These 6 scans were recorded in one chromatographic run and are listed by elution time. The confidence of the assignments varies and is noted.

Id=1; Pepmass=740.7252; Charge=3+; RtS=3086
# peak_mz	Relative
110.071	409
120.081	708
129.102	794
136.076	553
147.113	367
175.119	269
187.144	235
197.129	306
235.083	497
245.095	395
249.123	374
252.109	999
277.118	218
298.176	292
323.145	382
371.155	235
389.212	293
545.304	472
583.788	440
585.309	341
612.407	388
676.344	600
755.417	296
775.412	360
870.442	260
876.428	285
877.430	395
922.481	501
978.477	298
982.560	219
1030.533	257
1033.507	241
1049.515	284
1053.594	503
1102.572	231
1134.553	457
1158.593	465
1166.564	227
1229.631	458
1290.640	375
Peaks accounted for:
  147.11 y1
  389.21 y3
  545.30 y5
  676.34 y6
  775.41 y7
  922.48 y8
  1166.56 y10
  583.79 y10 2+
  612.41 b6
  982.56 b10
  1053.59 b11
  129.10 y1-H2O
  1102.57 y10-CH4SO
  371.16 internal PSAD
  120.08 imm F
Best match: KVIISAPSADAPM(+15.99)FVMGVNQK as its M+1 isotope
Certainty: 90%
Bond coverage: 9 of 20

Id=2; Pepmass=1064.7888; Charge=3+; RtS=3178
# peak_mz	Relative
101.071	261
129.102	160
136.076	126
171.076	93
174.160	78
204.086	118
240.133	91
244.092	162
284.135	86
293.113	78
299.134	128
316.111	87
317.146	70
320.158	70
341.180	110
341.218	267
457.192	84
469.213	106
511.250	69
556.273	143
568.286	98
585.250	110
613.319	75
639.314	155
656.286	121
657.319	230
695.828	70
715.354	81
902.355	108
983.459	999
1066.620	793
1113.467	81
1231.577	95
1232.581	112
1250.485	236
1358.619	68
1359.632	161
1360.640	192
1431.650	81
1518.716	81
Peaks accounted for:
  1250.49 y11
  317.15 b3
  556.27 b6
  657.32 b7
  171.08 b2-H2O
  299.13 b3-H2O
  639.31 b7-H2O
  101.07 imm Q
Best match: STQPAATPAAAEASEGAEEATPTEEQAMDQDS as its M+1 isotope
Certainty: 60%

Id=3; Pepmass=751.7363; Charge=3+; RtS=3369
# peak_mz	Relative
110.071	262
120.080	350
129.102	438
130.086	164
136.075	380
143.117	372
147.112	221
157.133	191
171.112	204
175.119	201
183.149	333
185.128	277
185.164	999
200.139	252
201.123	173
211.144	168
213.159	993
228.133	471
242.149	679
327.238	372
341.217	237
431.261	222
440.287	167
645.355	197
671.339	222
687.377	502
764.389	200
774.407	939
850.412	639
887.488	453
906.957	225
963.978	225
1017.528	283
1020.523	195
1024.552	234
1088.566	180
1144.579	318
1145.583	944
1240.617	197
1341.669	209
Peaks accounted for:
  175.12 y1
  687.38 y7
  774.41 y8
  887.49 y9
  1024.55 y10
  1240.62 y12
  1341.67 y13
  671.34 y13 2+
  764.39 y15 2+
  850.41 y17 2+
  906.96 y18 2+
  963.98 y19 2+
  1020.52 y20 2+
  213.16 b2
  440.29 b4
  185.16 a2
  143.12 internal LG-CO
  171.11 internal LG
  200.14 internal LN-CO
  201.12 internal VT
  228.13 internal LN
  341.22 internal LLN
  110.07 imm H
Best match: VLLNLGDSVTTDHISPAGSISR as its M+1 isotope
Certainty: 99%
Bond coverage: 12 of 21

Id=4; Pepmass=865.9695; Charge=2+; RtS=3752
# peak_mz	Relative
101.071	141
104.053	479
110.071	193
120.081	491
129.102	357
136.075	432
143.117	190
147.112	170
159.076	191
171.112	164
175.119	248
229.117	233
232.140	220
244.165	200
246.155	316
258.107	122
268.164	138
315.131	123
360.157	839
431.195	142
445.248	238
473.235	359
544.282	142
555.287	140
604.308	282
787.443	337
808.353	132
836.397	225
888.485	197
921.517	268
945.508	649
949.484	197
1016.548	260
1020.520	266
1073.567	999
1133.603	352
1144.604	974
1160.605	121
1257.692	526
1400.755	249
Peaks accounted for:
  175.12 y1
  232.14 y2
  787.44 y9
  888.49 y10
  945.51 y11
  1016.55 y12
  1073.57 y13
  1144.60 y14
  1257.69 y15
  229.12 b2
  360.16 b3
  473.24 b4
  445.25 a4
  143.12 internal VA-CO
  159.08 internal GT
  171.11 internal VA
  104.05 imm M
Best match: LDMIIAGAGTGGTVAGIGR as its M+1 isotope
Certainty: 99%
Bond coverage: 11 of 18

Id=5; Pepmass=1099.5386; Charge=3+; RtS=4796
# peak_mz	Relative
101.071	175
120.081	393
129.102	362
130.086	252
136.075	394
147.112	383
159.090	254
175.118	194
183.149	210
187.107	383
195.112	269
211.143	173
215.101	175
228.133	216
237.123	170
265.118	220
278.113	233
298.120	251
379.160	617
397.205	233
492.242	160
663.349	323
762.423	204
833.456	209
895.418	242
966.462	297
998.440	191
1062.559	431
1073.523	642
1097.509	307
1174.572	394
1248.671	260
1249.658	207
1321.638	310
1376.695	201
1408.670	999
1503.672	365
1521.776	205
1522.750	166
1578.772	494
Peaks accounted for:
  147.11 y1
  663.35 y6
  762.42 y7
  833.46 y8
  1062.56 y10
  1248.67 y12
  1376.70 y13
  215.10 b2
  998.44 b8
  1097.51 b9
  1503.67 b12
  129.10 y1-H2O
  130.09 y1-NH3
  187.11 a2
  101.07 imm Q
  120.08 imm F
  136.08 imm Y
  159.09 imm W
Best match: VDAQNHWFVYNEPMSVQSVTQAVSNLAMK as its M+3 isotope
Certainty: 90%
Bond coverage: 11 of 28

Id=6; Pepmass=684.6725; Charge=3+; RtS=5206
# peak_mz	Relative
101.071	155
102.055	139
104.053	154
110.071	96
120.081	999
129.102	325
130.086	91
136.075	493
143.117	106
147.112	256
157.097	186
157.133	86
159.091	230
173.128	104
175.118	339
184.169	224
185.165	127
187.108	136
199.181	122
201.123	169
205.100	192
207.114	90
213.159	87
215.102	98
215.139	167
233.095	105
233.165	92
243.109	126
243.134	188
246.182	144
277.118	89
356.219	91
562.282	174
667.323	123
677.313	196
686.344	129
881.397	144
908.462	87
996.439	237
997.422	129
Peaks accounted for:
  147.11 y1
  246.18 y2
  562.28 y6
  677.31 y7
  881.40 y9
  996.44 y10
  233.10 b2
  129.10 y1-H2O
  130.09 y1-NH3
  205.10 a2
  356.22 internal LEL
  101.07 imm Q
  102.06 imm E
  104.05 imm M
  120.08 imm F
Best match: TMLELLNQLDGFDSGGDVK
Certainty: 90%
Bond coverage: 7 of 18

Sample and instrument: Derived from Halichondria panicea. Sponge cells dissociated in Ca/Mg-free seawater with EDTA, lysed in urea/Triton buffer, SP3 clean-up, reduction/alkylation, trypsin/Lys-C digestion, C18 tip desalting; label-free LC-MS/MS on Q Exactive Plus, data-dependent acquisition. Digestion was done with trypsin. Acquired on Q Exactive Plus with HCD.